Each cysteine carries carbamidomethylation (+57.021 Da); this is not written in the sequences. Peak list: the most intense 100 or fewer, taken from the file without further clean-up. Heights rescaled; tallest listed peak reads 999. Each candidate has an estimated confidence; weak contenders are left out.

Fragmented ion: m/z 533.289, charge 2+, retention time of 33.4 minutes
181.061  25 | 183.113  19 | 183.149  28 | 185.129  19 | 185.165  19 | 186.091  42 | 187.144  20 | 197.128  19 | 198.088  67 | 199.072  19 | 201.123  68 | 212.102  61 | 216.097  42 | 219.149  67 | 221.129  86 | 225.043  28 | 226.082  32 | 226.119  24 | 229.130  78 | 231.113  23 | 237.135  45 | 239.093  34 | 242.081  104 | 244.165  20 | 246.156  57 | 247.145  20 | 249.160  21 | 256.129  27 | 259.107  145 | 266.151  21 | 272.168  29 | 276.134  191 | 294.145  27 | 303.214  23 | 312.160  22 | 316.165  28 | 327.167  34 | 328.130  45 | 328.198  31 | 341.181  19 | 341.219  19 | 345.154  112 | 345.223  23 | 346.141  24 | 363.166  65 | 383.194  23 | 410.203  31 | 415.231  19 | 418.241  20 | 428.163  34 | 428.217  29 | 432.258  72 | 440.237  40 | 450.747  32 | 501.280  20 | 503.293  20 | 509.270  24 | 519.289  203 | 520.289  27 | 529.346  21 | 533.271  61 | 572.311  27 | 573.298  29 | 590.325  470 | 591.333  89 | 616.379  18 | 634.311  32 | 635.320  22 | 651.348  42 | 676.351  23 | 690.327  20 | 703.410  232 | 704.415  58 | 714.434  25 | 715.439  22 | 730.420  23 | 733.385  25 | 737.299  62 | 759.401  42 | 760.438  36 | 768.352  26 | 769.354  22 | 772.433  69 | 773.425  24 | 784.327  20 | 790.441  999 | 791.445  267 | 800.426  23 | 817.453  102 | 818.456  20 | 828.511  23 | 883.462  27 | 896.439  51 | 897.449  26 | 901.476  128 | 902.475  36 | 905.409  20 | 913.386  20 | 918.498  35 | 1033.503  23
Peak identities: internal SI-H2O at 183.113, internal IA at 185.129, internal QS-H2O at 198.088, internal SI at 201.123, internal QS at 216.097, y2-NH3 at 229.130, y2 at 246.156, b2-NH3 at 259.107, b2 at 276.134, y3-NH3 at 328.198, b3-H2O at 345.154, y3 at 345.223, b3-NH3 at 346.141, b3 at 363.166, y4-NH3 at 415.231, y4 at 432.258, y9-H2O²⁺ at 450.747, y5-H2O at 501.280, y5 at 519.289, y5 M+1 at 520.289, y6-H2O at 572.311, y6-NH3 at 573.298, y6 at 590.325, y6 M+1 at 591.333, y7 at 703.410, y7 M+1 at 704.415, y8-H2O at 772.433, y8 at 790.441, y8 M+1 at 791.445, y9-NH3 at 901.476, y9-NH3 M+1 at 902.475, y9 at 918.498
Peptide matches:
#1 FQSIASSVAR (confidence 99%)
Calculated monoisotopic mass: 1064.5615 Da
Bond coverage: 8 of 9
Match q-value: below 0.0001
From protein: Uncharacterized protein (LMXM_33_0560, E9B4M5)
Residues: 749-758
Organism: Leishmania mexicana
Order not shown by the fragments: A9-R10

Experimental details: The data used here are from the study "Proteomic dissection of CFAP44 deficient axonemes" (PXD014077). This one is from Leishmania mexicana MHOM/GT/2001/U1103. Digestion: trypsin. Instrument used: Q Exactive. Fragmentation used: HCD.